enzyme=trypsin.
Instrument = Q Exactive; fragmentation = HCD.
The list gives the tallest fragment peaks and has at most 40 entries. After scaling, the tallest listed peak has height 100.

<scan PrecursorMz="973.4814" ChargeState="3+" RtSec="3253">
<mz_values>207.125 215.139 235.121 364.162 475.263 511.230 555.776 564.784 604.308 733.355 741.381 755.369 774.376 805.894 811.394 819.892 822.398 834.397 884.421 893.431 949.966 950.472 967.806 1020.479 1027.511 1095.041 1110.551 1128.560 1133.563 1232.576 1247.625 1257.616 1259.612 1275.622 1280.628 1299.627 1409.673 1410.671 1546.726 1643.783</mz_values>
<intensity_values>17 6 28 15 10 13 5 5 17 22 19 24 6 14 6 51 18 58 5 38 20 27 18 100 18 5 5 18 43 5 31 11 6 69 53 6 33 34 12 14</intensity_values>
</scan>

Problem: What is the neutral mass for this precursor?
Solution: 2917.422 Da, calculated as (m/z − 1.00728) × 3.

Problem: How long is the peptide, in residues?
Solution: The peptide is 24 residues long.

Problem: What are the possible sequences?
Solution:
1. ELESSRPVETFPHEFLWTEEVNSR [almost certain]

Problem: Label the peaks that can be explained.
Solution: 1020.479 is y8; 1275.622 is b11; 834.397 is y7; 1280.628 is y10; 819.892 is b14++; 1133.563 is y9; 893.431 is b15++; 1410.671 is y11 isotope; 1409.673 is y11; 1247.625 is a11; 235.121 is int(PH); 950.472 is b16++ isotope; 755.369 is b13++; 733.355 is y6; 949.966 is b16++; 822.398 is y13++; 1128.560 is b10; 967.806 is precursor-NH3+++; 1027.511 is b9; 207.125 is int(PH-CO); 604.308 is y5; 364.162 is int(PHE); 1643.783 is y13; 511.230 is int(FPHE); 1546.726 is y12; 1257.616 is b11-H2O; 475.263 is y4; 215.139 is a2; 1110.551 is b10-H2O; 555.776 is b10-H2O++; 884.421 is b15-H2O++; 564.784 is b10++

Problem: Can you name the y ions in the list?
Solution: y4, y5, y6, y7, y8, y9, y10, y11, y12 and y13.